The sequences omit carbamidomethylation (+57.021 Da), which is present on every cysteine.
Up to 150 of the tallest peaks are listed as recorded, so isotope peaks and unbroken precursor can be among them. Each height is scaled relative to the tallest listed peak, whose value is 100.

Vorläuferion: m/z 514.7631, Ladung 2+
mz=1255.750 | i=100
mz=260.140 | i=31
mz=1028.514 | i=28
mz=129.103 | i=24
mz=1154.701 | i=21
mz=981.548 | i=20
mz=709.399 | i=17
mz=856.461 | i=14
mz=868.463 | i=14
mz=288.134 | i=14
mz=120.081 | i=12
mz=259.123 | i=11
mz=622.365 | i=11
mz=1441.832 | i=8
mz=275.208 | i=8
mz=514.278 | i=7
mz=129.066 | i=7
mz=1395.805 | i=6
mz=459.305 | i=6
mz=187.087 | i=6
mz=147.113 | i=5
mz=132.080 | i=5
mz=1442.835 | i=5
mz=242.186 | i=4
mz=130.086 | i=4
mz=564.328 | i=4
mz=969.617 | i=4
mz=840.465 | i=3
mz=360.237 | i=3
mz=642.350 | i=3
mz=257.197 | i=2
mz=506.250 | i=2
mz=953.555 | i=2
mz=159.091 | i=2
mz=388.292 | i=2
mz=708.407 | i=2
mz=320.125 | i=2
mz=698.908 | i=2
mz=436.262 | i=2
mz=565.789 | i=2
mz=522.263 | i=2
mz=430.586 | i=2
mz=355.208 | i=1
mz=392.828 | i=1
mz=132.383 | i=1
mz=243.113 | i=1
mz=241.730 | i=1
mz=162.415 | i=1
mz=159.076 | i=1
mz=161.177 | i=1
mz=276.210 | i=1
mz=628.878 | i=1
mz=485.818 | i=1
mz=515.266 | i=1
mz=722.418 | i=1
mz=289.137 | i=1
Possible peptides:
  GDFSYVGRK	firm
Modified residues: none; Formula: C46H69N13O14; Intensity explained: 29%; Measured neutral mass: 1027.512 Da
Fragment assignments:
| m/z | ion |
|---|---|
| 147.113 | y_1 |
| 360.237 | y_3 |
| 459.305 | y_4 |
| 622.365 | y_5 |
| 709.399 | y_6 |
| 355.208 | y_6^2 |
| 856.461 | y_7 |
| 320.125 | b_3 |
| 129.103 | y_1-H2O |
| 130.086 | y_1-NH3 |
| 506.250 | parent-NH3^2 |
| 1028.514 | parent |
| 120.081 | imm. F |
Probable co-eluting peptide: TWTGQGRTPAVIKK [z=3] - y_2 275.208, b_2 288.134, y_3 388.292, y_9 969.617, y_11 1154.701, y_12 1255.750, y_13 1441.832

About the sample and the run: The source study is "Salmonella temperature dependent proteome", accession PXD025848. Sample origin: Salmonella enterica subsp. enterica serovar Typhimurium str. 14028S. Experimental condition: strain: 14028s (NCTC 12023); genotype: wild type; material: whole cell lysate; treatment: growth temperature 20 °C; medium: LB medium. Digest: trypsin. The mass spectrometer was Q Exactive.